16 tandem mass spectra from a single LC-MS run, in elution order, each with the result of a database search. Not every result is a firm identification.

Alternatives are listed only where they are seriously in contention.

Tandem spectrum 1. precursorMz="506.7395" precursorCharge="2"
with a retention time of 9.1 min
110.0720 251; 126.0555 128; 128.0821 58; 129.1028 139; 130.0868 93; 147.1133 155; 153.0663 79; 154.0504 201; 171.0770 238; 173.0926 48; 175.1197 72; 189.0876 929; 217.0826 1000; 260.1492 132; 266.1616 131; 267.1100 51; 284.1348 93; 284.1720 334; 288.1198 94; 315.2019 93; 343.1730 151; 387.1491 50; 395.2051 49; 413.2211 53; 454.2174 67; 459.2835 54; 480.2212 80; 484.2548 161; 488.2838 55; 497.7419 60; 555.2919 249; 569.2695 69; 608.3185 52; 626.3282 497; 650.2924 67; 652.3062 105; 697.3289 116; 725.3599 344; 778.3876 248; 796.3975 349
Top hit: SES[-18.0106]TAAAEHK, probability 45% / SEST[-18.0106]AAAEHK, probability 45%
Ion assignments (top candidate):
110.0720 251 imm. H; 126.0555 128 ?; 128.0821 58 ?; 129.1028 139 y1-H2O; 130.0868 93 y1-NH3; 147.1133 155 y1; 153.0663 79 internal S[-18.0106]T-H2O; 154.0504 201 ?; 171.0770 238 internal S[-18.0106]T; 173.0926 48 internal TA; 175.1197 72 ?; 189.0876 929 a2; 217.0826 1000 b2; 260.1492 132 ?; 266.1616 131 y2-H2O; 267.1100 51 internal EH; 284.1348 93 ?; 284.1720 334 y2; 288.1198 94 ?; 315.2019 93 ?; 343.1730 151 ?; 387.1491 50 b4; 395.2051 49 y3-H2O; 413.2211 53 y3; 454.2174 67 y9-H2O^2; 459.2835 54 ?; 480.2212 80 ?; 484.2548 161 y4; 488.2838 55 ?; 497.7419 60 parent-H2O^2; 555.2919 249 y5; 569.2695 69 ?; 608.3185 52 y6-H2O; 626.3282 497 y6; 650.2924 67 ?; 652.3062 105 ?; 697.3289 116 ?; 725.3599 344 ?; 778.3876 248 y8-H2O; 796.3975 349 y8

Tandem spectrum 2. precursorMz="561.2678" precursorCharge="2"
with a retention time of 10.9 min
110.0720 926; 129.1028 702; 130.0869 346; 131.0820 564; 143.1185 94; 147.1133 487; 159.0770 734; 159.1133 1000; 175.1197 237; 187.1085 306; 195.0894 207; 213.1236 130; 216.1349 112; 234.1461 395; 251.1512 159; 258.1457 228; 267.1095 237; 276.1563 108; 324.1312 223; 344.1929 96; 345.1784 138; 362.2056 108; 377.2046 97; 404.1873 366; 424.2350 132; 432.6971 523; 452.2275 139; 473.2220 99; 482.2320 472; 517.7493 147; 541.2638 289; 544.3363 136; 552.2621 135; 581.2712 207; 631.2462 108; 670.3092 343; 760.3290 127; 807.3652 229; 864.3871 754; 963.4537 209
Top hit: unidentified

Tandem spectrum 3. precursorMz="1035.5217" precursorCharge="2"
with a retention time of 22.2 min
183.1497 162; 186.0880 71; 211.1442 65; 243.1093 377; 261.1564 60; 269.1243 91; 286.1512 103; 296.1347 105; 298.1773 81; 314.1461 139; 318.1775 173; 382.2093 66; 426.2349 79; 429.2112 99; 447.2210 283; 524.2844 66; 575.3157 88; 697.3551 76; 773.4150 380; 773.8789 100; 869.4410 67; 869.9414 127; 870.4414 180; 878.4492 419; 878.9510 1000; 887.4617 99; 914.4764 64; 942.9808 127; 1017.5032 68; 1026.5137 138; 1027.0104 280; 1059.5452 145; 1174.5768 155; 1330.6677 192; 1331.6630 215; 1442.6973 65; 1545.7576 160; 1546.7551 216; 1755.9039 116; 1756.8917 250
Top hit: ANGAPISQGVDTANPTKQ[+0.9840]GNK as its M+1 isotope, probability 80%
Ion assignments:
183.1497 162 internal PI-CO; 186.0880 71 b2; 211.1442 65 internal PI; 243.1093 377 b3; 261.1564 60 y2; 269.1243 91 ?; 286.1512 103 a4; 296.1347 105 b4-H2O; 298.1773 81 internal PIS; 314.1461 139 b4; 318.1775 173 y3; 382.2093 66 ?; 426.2349 79 internal PISQ; 429.2112 99 y4-H2O; 447.2210 283 y4; 524.2844 66 b6; 575.3157 88 y5; 697.3551 76 ?; 773.4150 380 y7; 773.8789 100 ?; 869.4410 67 ?; 869.9414 127 y17-NH3^2; 870.4414 180 y8-NH3; 878.4492 419 y17^2; 878.9510 1000 y17^2 M+1; 887.4617 99 y8; 914.4764 64 ?; 942.9808 127 ?; 1017.5032 68 ?; 1026.5137 138 parent-NH3^2; 1027.0104 280 parent-NH3^2 M+1; 1059.5452 145 y10; 1174.5768 155 y11; 1330.6677 192 y13; 1331.6630 215 y13 M+1; 1442.6973 65 ?; 1545.7576 160 y15; 1546.7551 216 y15 M+1; 1755.9039 116 y17; 1756.8917 250 ?

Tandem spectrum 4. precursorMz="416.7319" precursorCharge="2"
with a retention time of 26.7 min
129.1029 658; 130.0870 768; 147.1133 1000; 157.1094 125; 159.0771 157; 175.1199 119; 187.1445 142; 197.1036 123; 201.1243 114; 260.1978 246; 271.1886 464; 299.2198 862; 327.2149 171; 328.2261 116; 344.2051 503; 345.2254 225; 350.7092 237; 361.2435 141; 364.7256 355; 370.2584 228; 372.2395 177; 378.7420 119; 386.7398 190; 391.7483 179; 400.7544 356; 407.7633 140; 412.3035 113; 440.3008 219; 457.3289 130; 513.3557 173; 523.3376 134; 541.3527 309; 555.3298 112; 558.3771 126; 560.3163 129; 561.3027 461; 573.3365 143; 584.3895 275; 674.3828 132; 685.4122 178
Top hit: TGLSQ[+0.9840]LGR, probability 65%
Ion assignments:
129.1029 658 ?; 130.0870 768 ?; 147.1133 1000 ?; 157.1094 125 y1-H2O; 159.0771 157 b2; 175.1199 119 y1; 187.1445 142 ?; 197.1036 123 ?; 201.1243 114 ?; 260.1978 246 ?; 271.1886 464 ?; 299.2198 862 ?; 327.2149 171 y3-H2O; 328.2261 116 ?; 344.2051 503 ?; 345.2254 225 y3; 350.7092 237 ?; 361.2435 141 ?; 364.7256 355 ?; 370.2584 228 ?; 372.2395 177 ?; 378.7420 119 ?; 386.7398 190 ?; 391.7483 179 ?; 400.7544 356 ?; 407.7633 140 ?; 412.3035 113 ?; 440.3008 219 ?; 457.3289 130 ?; 513.3557 173 ?; 523.3376 134 ?; 541.3527 309 ?; 555.3298 112 ?; 558.3771 126 ?; 560.3163 129 ?; 561.3027 461 y5; 573.3365 143 ?; 584.3895 275 ?; 674.3828 132 y6; 685.4122 178 ?

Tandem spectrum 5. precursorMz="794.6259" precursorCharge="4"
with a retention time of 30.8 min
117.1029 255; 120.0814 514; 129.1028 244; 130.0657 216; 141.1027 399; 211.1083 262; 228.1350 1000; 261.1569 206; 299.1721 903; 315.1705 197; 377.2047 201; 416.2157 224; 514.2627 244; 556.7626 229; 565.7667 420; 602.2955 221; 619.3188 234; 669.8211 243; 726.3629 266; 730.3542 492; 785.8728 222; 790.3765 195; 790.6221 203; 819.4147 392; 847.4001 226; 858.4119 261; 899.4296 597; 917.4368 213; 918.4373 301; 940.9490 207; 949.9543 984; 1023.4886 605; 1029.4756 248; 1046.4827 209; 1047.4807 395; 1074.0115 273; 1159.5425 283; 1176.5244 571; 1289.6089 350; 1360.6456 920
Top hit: K[+57.0215]ETWQQGNTFTC[+57.0215]SVLHEGLHNHHTEK, probability 40% / KE[+57.0215]TWQQGNTFTC[+57.0215]SVLHEGLHNHHTEK, probability 20% / [+57.0215]-KETWQQGNTFTC[+57.0215]SVLHEGLHNHHTEK, probability 10%
Ion assignments (top candidate):
117.1029 255 ?; 120.0814 514 imm. F; 129.1028 244 y1-H2O; 130.0657 216 ?; 141.1027 399 ?; 211.1083 262 ?; 228.1350 1000 ?; 261.1569 206 ?; 299.1721 903 ?; 315.1705 197 b2; 377.2047 201 y3; 416.2157 224 b3; 514.2627 244 y4; 556.7626 229 b9-H2O^2; 565.7667 420 b9^2; 602.2955 221 b4; 619.3188 234 ?; 669.8211 243 y11^2; 726.3629 266 y12^2; 730.3542 492 b5; 785.8728 222 ?; 790.3765 195 parent-NH3^4; 790.6221 203 parent-NH3^4 M+1; 819.4147 392 y14^2; 847.4001 226 ?; 858.4119 261 b6; 899.4296 597 y15^2; 917.4368 213 ?; 918.4373 301 ?; 940.9490 207 y16-H2O^2; 949.9543 984 y16^2; 1023.4886 605 y17^2; 1029.4756 248 b8; 1046.4827 209 ?; 1047.4807 395 ?; 1074.0115 273 y18^2; 1159.5425 283 y20^2; 1176.5244 571 ?; 1289.6089 350 ?; 1360.6456 920 ?

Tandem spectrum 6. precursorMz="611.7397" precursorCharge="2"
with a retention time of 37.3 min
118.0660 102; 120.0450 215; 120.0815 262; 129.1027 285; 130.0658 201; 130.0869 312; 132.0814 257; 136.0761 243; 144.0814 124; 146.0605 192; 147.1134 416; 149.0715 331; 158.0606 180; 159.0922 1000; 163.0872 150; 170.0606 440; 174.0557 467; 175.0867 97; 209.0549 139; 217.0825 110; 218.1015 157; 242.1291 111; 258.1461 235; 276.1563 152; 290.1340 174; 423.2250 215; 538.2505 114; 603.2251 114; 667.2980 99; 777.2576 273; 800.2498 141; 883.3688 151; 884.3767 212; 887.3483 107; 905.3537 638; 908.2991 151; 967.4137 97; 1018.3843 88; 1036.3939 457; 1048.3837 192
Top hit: WMSEEDFEK, carrying a sodium ion in place of a proton (+21.982 Da) at an undetermined site, probability 90%
Ion assignments:
118.0660 102 ?; 120.0450 215 ?; 120.0815 262 imm. F; 129.1027 285 y1-H2O; 130.0658 201 ?; 130.0869 312 y1-NH3; 132.0814 257 ?; 136.0761 243 ?; 144.0814 124 ?; 146.0605 192 ?; 147.1134 416 y1; 149.0715 331 ?; 158.0606 180 ?; 159.0922 1000 imm. W; 163.0872 150 ?; 170.0606 440 ?; 174.0557 467 ?; 175.0867 97 ?; 209.0549 139 ?; 217.0825 110 ?; 218.1015 157 ?; 242.1291 111 ?; 258.1461 235 y2-H2O; 276.1563 152 y2; 290.1340 174 a2; 423.2250 215 y3; 538.2505 114 y4; 603.2251 114 parent-NH3^2; 667.2980 99 y5; 777.2576 273 ?; 800.2498 141 b6; 883.3688 151 ?; 884.3767 212 ?; 887.3483 107 y7-H2O; 905.3537 638 y7; 908.2991 151 ?; 967.4137 97 ?; 1018.3843 88 y8-H2O; 1036.3939 457 y8; 1048.3837 192 ?

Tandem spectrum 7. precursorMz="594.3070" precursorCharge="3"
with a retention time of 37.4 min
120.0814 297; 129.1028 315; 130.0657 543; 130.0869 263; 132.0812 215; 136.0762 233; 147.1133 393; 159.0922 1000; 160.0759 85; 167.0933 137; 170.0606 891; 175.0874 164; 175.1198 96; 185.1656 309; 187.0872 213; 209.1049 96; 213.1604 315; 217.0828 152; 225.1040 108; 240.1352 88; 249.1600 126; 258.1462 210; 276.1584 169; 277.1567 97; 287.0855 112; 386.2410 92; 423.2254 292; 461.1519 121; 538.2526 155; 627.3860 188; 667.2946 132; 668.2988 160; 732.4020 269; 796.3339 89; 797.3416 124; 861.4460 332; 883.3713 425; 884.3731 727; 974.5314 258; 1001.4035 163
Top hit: YLAHWLSM[+57.0215]AQHPAAK, probability 25% / YLAHWLSMAQH[+57.0215]PAAK, probability 5% / YLAH[+57.0215]WLSMAQHPAAK, probability 5%
Ion assignments (top candidate):
120.0814 297 ?; 129.1028 315 y1-H2O; 130.0657 543 ?; 130.0869 263 y1-NH3; 132.0812 215 ?; 136.0762 233 imm. Y; 147.1133 393 y1; 159.0922 1000 imm. W; 160.0759 85 ?; 167.0933 137 ?; 170.0606 891 ?; 175.0874 164 ?; 175.1198 96 ?; 185.1656 309 ?; 187.0872 213 ?; 209.1049 96 ?; 213.1604 315 ?; 217.0828 152 ?; 225.1040 108 ?; 240.1352 88 internal PAA; 249.1600 126 a2; 258.1462 210 ?; 276.1584 169 ?; 277.1567 97 b2; 287.0855 112 ?; 386.2410 92 y4; 423.2254 292 ?; 461.1519 121 ?; 538.2526 155 ?; 627.3860 188 ?; 667.2946 132 ?; 668.2988 160 ?; 732.4020 269 ?; 796.3339 89 ?; 797.3416 124 ?; 861.4460 332 ?; 883.3713 425 ?; 884.3731 727 ?; 974.5314 258 ?; 1001.4035 163 ?

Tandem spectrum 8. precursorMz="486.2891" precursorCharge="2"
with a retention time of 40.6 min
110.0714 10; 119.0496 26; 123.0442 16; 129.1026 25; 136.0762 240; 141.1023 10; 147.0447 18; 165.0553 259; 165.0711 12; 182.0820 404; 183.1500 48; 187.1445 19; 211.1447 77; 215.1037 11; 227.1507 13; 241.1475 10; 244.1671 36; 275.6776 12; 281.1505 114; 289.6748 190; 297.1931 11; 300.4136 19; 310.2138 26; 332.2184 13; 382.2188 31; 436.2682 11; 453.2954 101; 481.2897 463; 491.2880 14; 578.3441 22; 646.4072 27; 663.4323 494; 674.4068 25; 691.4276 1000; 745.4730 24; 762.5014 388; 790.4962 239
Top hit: RPAGVPLVY, probability 99%
PTMs: none
Mass error: +3.7 ppm
Bond coverage: 5 of 8
Residues whose order the peaks leave open: R1-G4
Ion assignments:
110.0714 10 ?; 119.0496 26 ?; 123.0442 16 ?; 129.1026 25 ?; 136.0762 240 imm. Y; 141.1023 10 ?; 147.0447 18 ?; 165.0553 259 ?; 165.0711 12 ?; 182.0820 404 y1; 183.1500 48 internal PL-CO; 187.1445 19 ?; 211.1447 77 internal PL; 215.1037 11 ?; 227.1507 13 ?; 241.1475 10 b5^2; 244.1671 36 ?; 275.6776 12 ?; 281.1505 114 y2; 289.6748 190 b6^2; 297.1931 11 ?; 300.4136 19 ?; 310.2138 26 internal VPL; 332.2184 13 ?; 382.2188 31 b4; 436.2682 11 ?; 453.2954 101 a5; 481.2897 463 b5; 491.2880 14 y4; 578.3441 22 b6; 646.4072 27 ?; 663.4323 494 a7; 674.4068 25 b7-NH3; 691.4276 1000 b7; 745.4730 24 ?; 762.5014 388 a8; 790.4962 239 b8

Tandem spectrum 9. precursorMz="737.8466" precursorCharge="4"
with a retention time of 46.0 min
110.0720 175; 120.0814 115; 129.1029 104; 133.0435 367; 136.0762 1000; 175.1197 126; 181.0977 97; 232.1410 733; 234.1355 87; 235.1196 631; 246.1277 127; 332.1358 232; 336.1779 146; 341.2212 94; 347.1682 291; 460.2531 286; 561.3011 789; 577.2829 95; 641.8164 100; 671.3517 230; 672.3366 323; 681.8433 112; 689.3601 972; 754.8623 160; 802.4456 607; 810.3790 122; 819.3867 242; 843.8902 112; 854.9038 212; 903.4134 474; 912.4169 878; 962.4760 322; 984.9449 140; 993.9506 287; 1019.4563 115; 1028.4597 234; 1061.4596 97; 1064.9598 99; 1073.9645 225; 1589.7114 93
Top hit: no peptide assigned

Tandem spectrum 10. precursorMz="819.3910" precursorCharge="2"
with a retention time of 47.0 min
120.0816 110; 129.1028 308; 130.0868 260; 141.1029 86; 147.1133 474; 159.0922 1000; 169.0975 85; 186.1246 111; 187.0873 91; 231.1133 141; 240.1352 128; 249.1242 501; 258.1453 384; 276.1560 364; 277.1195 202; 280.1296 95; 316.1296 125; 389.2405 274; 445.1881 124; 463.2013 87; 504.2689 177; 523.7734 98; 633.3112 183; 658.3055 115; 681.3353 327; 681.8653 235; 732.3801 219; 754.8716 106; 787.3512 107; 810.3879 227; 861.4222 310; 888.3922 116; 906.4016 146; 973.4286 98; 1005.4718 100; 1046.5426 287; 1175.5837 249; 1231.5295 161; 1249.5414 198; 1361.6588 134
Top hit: EFWEK[+57.0215]EVEDIEK, probability 75%
Ion assignments:
120.0816 110 imm. F; 129.1028 308 y1-H2O; 130.0868 260 y1-NH3; 141.1029 86 ?; 147.1133 474 y1; 159.0922 1000 imm. W; 169.0975 85 ?; 186.1246 111 ?; 187.0873 91 ?; 231.1133 141 ?; 240.1352 128 ?; 249.1242 501 a2; 258.1453 384 y2-H2O; 276.1560 364 y2; 277.1195 202 b2; 280.1296 95 ?; 316.1296 125 internal WE; 389.2405 274 y3; 445.1881 124 b3-H2O; 463.2013 87 b3; 504.2689 177 y4; 523.7734 98 y8^2; 633.3112 183 y5; 658.3055 115 ?; 681.3353 327 y10^2; 681.8653 235 ?; 732.3801 219 y6; 754.8716 106 y11^2; 787.3512 107 ?; 810.3879 227 parent-H2O^2; 861.4222 310 y7; 888.3922 116 b6-H2O; 906.4016 146 b6; 973.4286 98 ?; 1005.4718 100 b7; 1046.5426 287 y8; 1175.5837 249 y9; 1231.5295 161 b9-H2O; 1249.5414 198 b9; 1361.6588 134 y10

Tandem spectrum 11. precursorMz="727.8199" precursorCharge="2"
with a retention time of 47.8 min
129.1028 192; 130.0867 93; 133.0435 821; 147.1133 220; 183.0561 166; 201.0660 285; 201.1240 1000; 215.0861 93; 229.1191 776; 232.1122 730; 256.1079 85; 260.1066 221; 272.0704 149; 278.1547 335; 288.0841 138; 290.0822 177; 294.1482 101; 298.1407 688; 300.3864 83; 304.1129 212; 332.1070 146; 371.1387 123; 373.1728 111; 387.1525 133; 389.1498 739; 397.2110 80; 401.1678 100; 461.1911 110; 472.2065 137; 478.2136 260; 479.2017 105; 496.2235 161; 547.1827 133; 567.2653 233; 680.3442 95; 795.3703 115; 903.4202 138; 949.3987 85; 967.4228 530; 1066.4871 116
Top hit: VEC[+57.0215]VGDDIAW[+31.9898]MK, probability 90%
PTMs: carbamidomethylation on C3 and dioxidation on W10
Mass error: +2.4 ppm
Bond coverage: 9 of 11
Residues whose order the peaks leave open: V1-E2, G5-D6
Ion assignments:
129.1028 192 y1-H2O; 130.0867 93 y1-NH3; 133.0435 821 imm. C(cam); 147.1133 220 y1; 183.0561 166 ?; 201.0660 285 ?; 201.1240 1000 a2; 215.0861 93 ?; 229.1191 776 b2; 232.1122 730 internal C[+57.0215]V-CO; 256.1079 85 ?; 260.1066 221 internal C[+57.0215]V; 272.0704 149 internal EC[+57.0215]-H2O; 278.1547 335 y2; 288.0841 138 internal GDD; 290.0822 177 internal EC[+57.0215]; 294.1482 101 ?; 298.1407 688 ?; 300.3864 83 ?; 304.1129 212 ?; 332.1070 146 ?; 371.1387 123 b3-H2O; 373.1728 111 ?; 387.1525 133 internal VGDD; 389.1498 739 b3; 397.2110 80 ?; 401.1678 100 internal GDDI; 461.1911 110 ?; 472.2065 137 ?; 478.2136 260 y3-H2O; 479.2017 105 y3-NH3; 496.2235 161 y3; 547.1827 133 ?; 567.2653 233 y4; 680.3442 95 y5; 795.3703 115 y6; 903.4202 138 ?; 949.3987 85 ?; 967.4228 530 y8; 1066.4871 116 y9

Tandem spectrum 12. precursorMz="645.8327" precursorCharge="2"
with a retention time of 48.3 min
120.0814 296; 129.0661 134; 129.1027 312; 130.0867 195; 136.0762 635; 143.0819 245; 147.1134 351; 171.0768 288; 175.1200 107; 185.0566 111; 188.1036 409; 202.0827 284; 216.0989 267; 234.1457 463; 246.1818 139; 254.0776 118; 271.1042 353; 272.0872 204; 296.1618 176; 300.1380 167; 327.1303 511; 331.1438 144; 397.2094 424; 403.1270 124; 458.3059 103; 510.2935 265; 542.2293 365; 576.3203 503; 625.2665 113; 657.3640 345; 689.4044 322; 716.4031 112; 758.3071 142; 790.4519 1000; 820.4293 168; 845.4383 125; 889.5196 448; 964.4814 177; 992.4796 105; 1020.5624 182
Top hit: SNS[-18.0106]MVTLGC[+57.0215]LVK, probability 90%
PTMs: dehydration on S3 and carbamidomethylation on C9
Mass error: +2.8 ppm
Bond coverage: 8 of 11
Residues whose order the peaks leave open: S1-N2, G8-L10
Ion assignments:
120.0814 296 ?; 129.0661 134 ?; 129.1027 312 y1-H2O; 130.0867 195 y1-NH3; 136.0762 635 ?; 143.0819 245 ?; 147.1134 351 y1; 171.0768 288 ?; 175.1200 107 ?; 185.0566 111 b2-NH3; 188.1036 409 ?; 202.0827 284 b2; 216.0989 267 ?; 234.1457 463 ?; 246.1818 139 y2; 254.0776 118 b3-NH3; 271.1042 353 b3; 272.0872 204 ?; 296.1618 176 ?; 300.1380 167 internal S[-18.0106]MV; 327.1303 511 ?; 331.1438 144 internal LGC[+57.0215]; 397.2094 424 ?; 403.1270 124 ?; 458.3059 103 ?; 510.2935 265 ?; 542.2293 365 ?; 576.3203 503 y5; 625.2665 113 ?; 657.3640 345 ?; 689.4044 322 y6; 716.4031 112 ?; 758.3071 142 ?; 790.4519 1000 y7; 820.4293 168 ?; 845.4383 125 ?; 889.5196 448 y8; 964.4814 177 ?; 992.4796 105 ?; 1020.5624 182 y9

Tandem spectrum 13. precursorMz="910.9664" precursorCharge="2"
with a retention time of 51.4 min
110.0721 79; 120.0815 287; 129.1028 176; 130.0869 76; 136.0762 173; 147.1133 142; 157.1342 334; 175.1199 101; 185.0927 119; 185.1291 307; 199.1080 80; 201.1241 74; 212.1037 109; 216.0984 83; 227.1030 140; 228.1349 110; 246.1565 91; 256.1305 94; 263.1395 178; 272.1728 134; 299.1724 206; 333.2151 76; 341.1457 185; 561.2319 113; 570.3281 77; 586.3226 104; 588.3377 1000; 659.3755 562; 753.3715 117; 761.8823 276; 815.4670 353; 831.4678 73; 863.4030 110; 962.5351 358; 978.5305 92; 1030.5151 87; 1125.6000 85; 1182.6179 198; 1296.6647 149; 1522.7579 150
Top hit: no peptide assigned

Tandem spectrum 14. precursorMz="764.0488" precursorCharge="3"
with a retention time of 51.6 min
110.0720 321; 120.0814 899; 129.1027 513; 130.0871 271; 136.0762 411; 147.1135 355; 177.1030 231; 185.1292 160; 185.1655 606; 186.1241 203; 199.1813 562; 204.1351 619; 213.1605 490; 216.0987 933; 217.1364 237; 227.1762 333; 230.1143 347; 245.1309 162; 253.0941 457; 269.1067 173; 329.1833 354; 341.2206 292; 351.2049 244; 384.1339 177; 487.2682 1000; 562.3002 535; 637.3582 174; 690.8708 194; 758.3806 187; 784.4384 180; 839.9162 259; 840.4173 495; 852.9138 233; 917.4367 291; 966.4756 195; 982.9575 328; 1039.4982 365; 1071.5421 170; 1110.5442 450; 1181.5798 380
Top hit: IIMHDPFAMRPFFGYNFGK as its M+2 isotope, probability 90%
PTMs: none
Bond coverage: 5 of 18
Residues whose order the peaks leave open: M3-D5, P6-N16
Ion assignments:
110.0720 321 imm. H; 120.0814 899 imm. F; 129.1027 513 y1-H2O; 130.0871 271 y1-NH3; 136.0762 411 imm. Y; 147.1135 355 y1; 177.1030 231 ?; 185.1292 160 ?; 185.1655 606 ?; 186.1241 203 y2-H2O; 199.1813 562 a2; 204.1351 619 y2; 213.1605 490 ?; 216.0987 933 ?; 217.1364 237 ?; 227.1762 333 b2; 230.1143 347 ?; 245.1309 162 ?; 253.0941 457 ?; 269.1067 173 ?; 329.1833 354 ?; 341.2206 292 ?; 351.2049 244 y3; 384.1339 177 internal MHD; 487.2682 1000 ?; 562.3002 535 ?; 637.3582 174 ?; 690.8708 194 ?; 758.3806 187 ?; 784.4384 180 ?; 839.9162 259 y14^2; 840.4173 495 y14^2 M+1; 852.9138 233 ?; 917.4367 291 ?; 966.4756 195 ?; 982.9575 328 ?; 1039.4982 365 ?; 1071.5421 170 ?; 1110.5442 450 ?; 1181.5798 380 ?

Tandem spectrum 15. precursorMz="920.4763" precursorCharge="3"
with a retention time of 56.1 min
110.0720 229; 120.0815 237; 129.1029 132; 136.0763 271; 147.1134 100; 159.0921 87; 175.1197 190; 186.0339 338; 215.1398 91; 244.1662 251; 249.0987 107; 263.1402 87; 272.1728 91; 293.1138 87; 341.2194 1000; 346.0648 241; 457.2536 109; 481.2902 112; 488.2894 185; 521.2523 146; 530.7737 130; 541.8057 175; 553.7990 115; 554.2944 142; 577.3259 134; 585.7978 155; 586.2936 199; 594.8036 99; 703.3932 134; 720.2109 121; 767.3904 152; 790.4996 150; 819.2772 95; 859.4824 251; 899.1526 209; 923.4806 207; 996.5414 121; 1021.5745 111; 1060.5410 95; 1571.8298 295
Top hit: RPAGVPLVYEALSW[+31.9898]QHGVFVGAAM[+15.9949]R, probability 40%
Ion assignments:
110.0720 229 imm. H; 120.0815 237 imm. F; 129.1029 132 ?; 136.0763 271 imm. Y; 147.1134 100 ?; 159.0921 87 imm. W; 175.1197 190 y1; 186.0339 338 ?; 215.1398 91 ?; 244.1662 251 ?; 249.0987 107 ?; 263.1402 87 internal VY; 272.1728 91 ?; 293.1138 87 internal YE; 341.2194 1000 ?; 346.0648 241 ?; 457.2536 109 y5-CH4SO; 481.2902 112 b5; 488.2894 185 ?; 521.2523 146 y5; 530.7737 130 y10^2; 541.8057 175 b10^2; 553.7990 115 ?; 554.2944 142 ?; 577.3259 134 b11^2; 585.7978 155 ?; 586.2936 199 y11-NH3^2; 594.8036 99 y11^2; 703.3932 134 y7-CH4SO; 720.2109 121 ?; 767.3904 152 y7; 790.4996 150 b8; 819.2772 95 ?; 859.4824 251 y9-CH4SO; 899.1526 209 ?; 923.4806 207 y9; 996.5414 121 y10-CH4SO; 1021.5745 111 ?; 1060.5410 95 y10; 1571.8298 295 b14

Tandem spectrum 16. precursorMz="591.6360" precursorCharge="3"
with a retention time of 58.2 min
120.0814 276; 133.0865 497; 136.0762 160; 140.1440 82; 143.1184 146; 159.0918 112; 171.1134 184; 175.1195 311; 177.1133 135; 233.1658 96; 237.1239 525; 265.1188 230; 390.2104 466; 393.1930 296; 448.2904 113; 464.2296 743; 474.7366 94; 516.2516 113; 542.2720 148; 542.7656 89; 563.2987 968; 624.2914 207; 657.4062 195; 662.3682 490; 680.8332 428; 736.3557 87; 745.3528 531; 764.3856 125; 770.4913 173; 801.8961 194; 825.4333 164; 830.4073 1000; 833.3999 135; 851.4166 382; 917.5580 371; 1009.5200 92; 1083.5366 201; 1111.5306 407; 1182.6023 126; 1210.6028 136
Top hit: IGIELTDSPYVVASMR + a sodium ion in place of a proton (+21.982 Da) (site open), probability 90%
Ion assignments:
120.0814 276 ?; 133.0865 497 ?; 136.0762 160 imm. Y; 140.1440 82 ?; 143.1184 146 a2; 159.0918 112 ?; 171.1134 184 b2; 175.1195 311 y1; 177.1133 135 ?; 233.1658 96 ?; 237.1239 525 ?; 265.1188 230 ?; 390.2104 466 ?; 393.1930 296 y3; 448.2904 113 ?; 464.2296 743 y4; 474.7366 94 ?; 516.2516 113 ?; 542.2720 148 ?; 542.7656 89 ?; 563.2987 968 y5; 624.2914 207 y11^2; 657.4062 195 ?; 662.3682 490 y6; 680.8332 428 y12^2; 736.3557 87 y13-H2O^2; 745.3528 531 y13^2; 764.3856 125 b7; 770.4913 173 ?; 801.8961 194 y14^2; 825.4333 164 y7; 830.4073 1000 y15^2; 833.3999 135 b8-H2O; 851.4166 382 b8; 917.5580 371 ?; 1009.5200 92 y9; 1083.5366 201 a10; 1111.5306 407 b10; 1182.6023 126 a11; 1210.6028 136 b11

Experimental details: Source species: Homo sapiens. The proteins underwent trypsin digestion. The spectra come from Q Exactive, and fragmentation was by HCD.